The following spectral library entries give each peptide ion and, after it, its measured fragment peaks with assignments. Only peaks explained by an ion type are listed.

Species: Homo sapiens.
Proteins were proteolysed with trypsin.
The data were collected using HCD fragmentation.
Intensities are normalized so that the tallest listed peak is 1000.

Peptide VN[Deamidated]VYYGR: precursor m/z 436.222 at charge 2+
<peaks>
(558.274 m/z, 1000) <y4+>
(657.343 m/z, 865) <y5+>
(772.371 m/z, 740) <y6+>
(395.209 m/z, 413) <y3+>
(215.105 m/z, 400) <b2+>
(187.110 m/z, 329) <a2+>
(136.078 m/z, 306) <immonium Y>
(175.121 m/z, 154) <y1+>
(378.181 m/z, 100) <y3-NH3+>
(232.144 m/z, 98) <y2+>
(235.148 m/z, 98) <int VY-CO>
(314.176 m/z, 87) <b3+>
(263.142 m/z, 46) <int VY>
(158.094 m/z, 37) <y1-NH3+>
(112.089 m/z, 19) <immonium R-NH3>
</peaks>
How sure: confident